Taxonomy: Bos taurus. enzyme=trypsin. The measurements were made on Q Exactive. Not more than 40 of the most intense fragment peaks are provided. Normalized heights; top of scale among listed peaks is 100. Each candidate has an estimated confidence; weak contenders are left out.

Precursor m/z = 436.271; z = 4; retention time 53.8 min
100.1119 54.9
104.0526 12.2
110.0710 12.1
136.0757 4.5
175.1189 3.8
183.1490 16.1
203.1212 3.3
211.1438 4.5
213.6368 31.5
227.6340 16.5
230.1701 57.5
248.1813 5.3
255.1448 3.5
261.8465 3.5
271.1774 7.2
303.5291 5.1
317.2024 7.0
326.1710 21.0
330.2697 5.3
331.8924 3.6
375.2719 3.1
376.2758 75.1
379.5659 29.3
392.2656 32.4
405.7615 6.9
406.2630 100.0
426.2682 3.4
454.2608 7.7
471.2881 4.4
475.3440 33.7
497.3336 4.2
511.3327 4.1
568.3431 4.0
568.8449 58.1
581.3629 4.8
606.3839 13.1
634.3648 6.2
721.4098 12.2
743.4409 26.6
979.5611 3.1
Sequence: [+229.1629]-SHK[+229.1629]PLDMVK[+229.1629] - 99%
Modifications: a TMT 6/10/11-plex tag on the N-terminus, a TMT 6/10/11-plex tag on K3 and a TMT 6/10/11-plex tag on K9 | Formula: C70[13C]12H139N16[15N]3O19S | Calculated mass: 1741.0529 Da | Intensity explained: 71% | Order not fixed by the main ion series: none
Peak assignments:
100.1119 54.9 none
104.0526 12.2 imm. M
110.0710 12.1 imm. H
136.0757 4.5 none
175.1189 3.8 none
183.1490 16.1 internal-PL-CO
203.1212 3.3 none
211.1438 4.5 internal-PL
213.6368 31.5 none
227.6340 16.5 b(2)^2
230.1701 57.5 whole tag
248.1813 5.3 none
255.1448 3.5 none
261.8465 3.5 none
271.1774 7.2 b(3)^3
303.5291 5.1 b(4)^3
317.2024 7.0 b(1)
326.1710 21.0 internal-PLD
330.2697 5.3 none
331.8924 3.6 none
375.2719 3.1 none
376.2758 75.1 y(1)
379.5659 29.3 b(6)^3
392.2656 32.4 none
405.7615 6.9 none
406.2630 100.0 b(3)^2
426.2682 3.4 a(2)
454.2608 7.7 b(2)
471.2881 4.4 none
475.3440 33.7 y(2)
497.3336 4.2 none
511.3327 4.1 b(5)^2
568.3431 4.0 none
568.8449 58.1 b(6)^2
581.3629 4.8 none
606.3839 13.1 y(3)
634.3648 6.2 b(7)^2
721.4098 12.2 y(4)
743.4409 26.6 none
979.5611 3.1 none